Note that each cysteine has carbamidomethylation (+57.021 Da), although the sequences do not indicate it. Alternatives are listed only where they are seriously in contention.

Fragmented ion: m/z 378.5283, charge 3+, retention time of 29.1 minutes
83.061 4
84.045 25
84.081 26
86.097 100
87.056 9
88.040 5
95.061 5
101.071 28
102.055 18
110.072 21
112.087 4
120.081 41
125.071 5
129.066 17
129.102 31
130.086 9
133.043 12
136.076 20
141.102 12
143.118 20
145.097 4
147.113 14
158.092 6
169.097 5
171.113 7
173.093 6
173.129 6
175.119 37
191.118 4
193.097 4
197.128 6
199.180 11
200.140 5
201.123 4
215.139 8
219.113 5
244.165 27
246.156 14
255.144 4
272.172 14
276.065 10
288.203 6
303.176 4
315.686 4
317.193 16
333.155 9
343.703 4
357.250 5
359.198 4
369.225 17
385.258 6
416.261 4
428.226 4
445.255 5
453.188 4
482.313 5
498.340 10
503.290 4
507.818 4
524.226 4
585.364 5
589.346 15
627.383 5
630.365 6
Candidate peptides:
1. FANLNEQAAR, probability 0.99
Modified residues: none
Elemental formula: C48H76N16O16
Matched intensity: 43%
Measured neutral mass: 1132.563 Da
Fragment matches: 84.05: Imm-E-H2O, 86.10: Imm-L/I, 87.06: Imm-N, 101.07: Imm-Q, 102.06: Imm-E, 112.09: Imm-R-NH3, 120.08: Imm-F, 158.09: y1-NH3+, 175.12: y1+, 191.12: a2+, 219.11: b2+, 246.16: y2+, 317.19: y3+, 333.16: b3+, 428.23: b4-H2O+, 445.26: y4+

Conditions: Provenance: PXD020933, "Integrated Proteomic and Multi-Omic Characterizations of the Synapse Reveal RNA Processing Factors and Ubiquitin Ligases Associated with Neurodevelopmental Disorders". The study's record names Homo sapiens and Mus musculus. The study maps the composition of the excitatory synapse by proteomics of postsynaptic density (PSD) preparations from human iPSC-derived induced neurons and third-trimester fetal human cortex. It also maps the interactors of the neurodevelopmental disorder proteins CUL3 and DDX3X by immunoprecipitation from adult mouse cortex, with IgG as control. The peptides come from proteins digested with trypsin. Run on Q Exactive, fragmented with HCD.